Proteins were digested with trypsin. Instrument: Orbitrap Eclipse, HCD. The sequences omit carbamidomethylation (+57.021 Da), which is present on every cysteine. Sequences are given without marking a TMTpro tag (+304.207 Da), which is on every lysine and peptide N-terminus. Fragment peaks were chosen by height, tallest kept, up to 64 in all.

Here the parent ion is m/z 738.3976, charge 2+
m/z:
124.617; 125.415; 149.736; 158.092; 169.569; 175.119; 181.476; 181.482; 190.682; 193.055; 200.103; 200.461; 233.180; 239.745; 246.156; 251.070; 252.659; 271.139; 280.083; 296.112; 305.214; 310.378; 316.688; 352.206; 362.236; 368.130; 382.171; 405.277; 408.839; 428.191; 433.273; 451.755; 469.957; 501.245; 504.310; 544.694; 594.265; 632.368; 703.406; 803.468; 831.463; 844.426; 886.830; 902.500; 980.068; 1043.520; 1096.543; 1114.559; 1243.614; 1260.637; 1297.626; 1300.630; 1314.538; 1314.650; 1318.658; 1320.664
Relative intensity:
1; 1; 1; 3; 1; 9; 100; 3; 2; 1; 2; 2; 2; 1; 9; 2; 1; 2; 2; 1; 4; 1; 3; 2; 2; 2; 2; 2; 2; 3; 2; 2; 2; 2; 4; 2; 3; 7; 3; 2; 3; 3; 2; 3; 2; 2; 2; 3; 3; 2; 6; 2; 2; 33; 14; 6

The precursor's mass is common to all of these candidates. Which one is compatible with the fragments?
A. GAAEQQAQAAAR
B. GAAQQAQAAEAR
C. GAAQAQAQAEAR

Best fit: C
Series b and y, matched ions: 7 for A, 10 for B and 12 for C.

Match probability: 99%
Peak assignments: {"y1 +R": 175.119, "y2 +A": 246.156, "y8": 844.426, "y10 +AQ": 1043.520, "y11 +A": 1114.559, "b1 +G": 362.236, "b2 +A": 433.273, "b3 +A": 504.310, "b4 +Q": 632.368, "b5 +A": 703.406, "b6 +Q": 831.463, "b7 +A": 902.500, "y1-17": 158.092, "y11-18": 1096.543, "a2": 405.277, "a6": 803.468, "intact tag": 305.214}